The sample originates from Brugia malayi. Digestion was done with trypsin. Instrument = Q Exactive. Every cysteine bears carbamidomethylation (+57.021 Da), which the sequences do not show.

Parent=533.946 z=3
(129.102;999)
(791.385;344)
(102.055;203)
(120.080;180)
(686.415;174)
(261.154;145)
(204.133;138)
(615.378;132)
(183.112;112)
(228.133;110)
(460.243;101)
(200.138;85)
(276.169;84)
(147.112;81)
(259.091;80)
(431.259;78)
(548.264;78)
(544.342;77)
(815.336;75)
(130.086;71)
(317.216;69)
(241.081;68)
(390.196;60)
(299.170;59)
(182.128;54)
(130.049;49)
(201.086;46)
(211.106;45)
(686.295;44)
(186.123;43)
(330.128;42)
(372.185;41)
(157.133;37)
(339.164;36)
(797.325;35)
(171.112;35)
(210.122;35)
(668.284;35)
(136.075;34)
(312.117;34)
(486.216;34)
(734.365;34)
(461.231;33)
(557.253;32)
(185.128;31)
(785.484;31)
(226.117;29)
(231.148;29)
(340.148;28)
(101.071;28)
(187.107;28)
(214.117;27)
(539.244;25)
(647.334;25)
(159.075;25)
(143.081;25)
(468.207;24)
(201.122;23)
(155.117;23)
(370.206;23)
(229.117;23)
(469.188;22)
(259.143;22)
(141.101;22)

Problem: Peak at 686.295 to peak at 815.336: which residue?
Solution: The two peaks differ by 129.041; this matches glutamate (E), residue mass 129.043.

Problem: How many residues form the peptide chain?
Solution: 15 residues.

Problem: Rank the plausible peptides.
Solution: QVEEAEEVAAINLGK
Confidence in the match: very strong, 99%
Alternative assignments: -

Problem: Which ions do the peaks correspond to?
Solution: 101.071 is a1; 102.055 is Imm-E; 129.102 is y1-H2O; 130.086 is y1-NH3; 147.112 is y1; 186.123 is y2-H2O; 187.107 is y2-NH3; 200.138 is a2; 204.133 is y2; 210.122 is b2-H2O; 211.106 is b2-NH3; 228.133 is b2; 299.170 is int(AIN); 312.117 is int(EEA-H2O); 317.216 is y3; 330.128 is int(EEA); 339.164 is b3-H2O; 340.148 is b3-NH3; 370.206 is int(AAIN); 431.259 is y4; 468.207 is b4-H2O; 469.188 is b4-NH3; 486.216 is b4; 539.244 is b5-H2O; 544.342 is y5; 557.253 is b5; 615.378 is y6; 668.284 is b6-H2O; 686.295 is b6; 686.415 is y7; 785.484 is y8; 797.325 is b7-H2O; 815.336 is b7
Looks chimeric with: FKGSVSAEGGK, charge 2, m/z 533.78; its peaks: 261.154 is y3; 276.169 is b2; 390.196 is y4; 461.231 is y5; 548.264 is y6; 647.334 is y7; 734.365 is y8; 791.385 is y9